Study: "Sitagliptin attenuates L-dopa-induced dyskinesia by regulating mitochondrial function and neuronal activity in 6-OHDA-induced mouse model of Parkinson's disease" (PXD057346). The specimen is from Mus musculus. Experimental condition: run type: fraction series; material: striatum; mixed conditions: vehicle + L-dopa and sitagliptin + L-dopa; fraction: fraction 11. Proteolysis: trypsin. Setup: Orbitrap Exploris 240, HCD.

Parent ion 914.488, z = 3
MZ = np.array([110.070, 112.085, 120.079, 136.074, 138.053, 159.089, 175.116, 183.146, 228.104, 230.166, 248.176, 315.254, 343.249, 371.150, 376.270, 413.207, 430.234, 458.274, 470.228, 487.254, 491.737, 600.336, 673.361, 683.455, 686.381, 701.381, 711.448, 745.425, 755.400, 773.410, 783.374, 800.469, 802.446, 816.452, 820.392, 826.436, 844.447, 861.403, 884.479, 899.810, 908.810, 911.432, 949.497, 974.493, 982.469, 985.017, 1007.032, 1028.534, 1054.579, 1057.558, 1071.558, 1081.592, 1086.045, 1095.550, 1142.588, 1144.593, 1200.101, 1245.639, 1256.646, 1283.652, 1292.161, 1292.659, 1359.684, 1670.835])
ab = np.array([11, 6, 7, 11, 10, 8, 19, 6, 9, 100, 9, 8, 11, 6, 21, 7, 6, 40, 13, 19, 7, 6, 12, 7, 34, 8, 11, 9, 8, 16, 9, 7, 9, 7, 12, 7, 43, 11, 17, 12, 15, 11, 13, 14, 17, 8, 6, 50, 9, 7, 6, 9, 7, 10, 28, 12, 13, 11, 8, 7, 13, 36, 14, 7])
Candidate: [TMT6plex]-LDIDSAPITARNTGIIC[Carbamidomethyl]TIGPASR
Certainty: 99%
Modifications: a TMT 6/10/11-plex tag on the N-terminus and carbamidomethylation on C17 | Formula: C114[13C]4H202N33[15N]O38S | Monoisotopic mass: 2740.4745 Da | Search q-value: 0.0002 | Protein match: Pyruvate kinase PKM (Pkm, P52480) | Protein positions: 33-56 | Protein's organism: Mus musculus | Order not fixed by the main ion series: P7-I8, T9-R11, G14-I15, P21-S23
What each peak is:
230.166 → intact tag
1028.534 → y20++
844.447 → b6
458.274 → b2
686.381 → b4
1142.588 → y22++
487.254 → y5
175.116 → y1
884.479 → b15++
773.410 → b5
908.810 → prec-NH3+++
1359.684 → y13
974.493 → y9
470.228 → y5-NH3
949.497 → y18++
1200.101 → y23++
1144.593 → y11
1245.639 → y12
861.403 → y8
343.249 → b1
1054.579 → b8
315.254 → a1
985.017 → y19++
755.400 → b5-H2O
701.381 → y7
413.207 → y4-NH3
1670.835 → y16-NH3
816.452 → a6
1086.045 → y21++
826.436 → b6-H2O
600.336 → y6
371.150 → internal-DSAP
112.085 → immonium R-NH3
1071.558 → b18++
430.234 → y4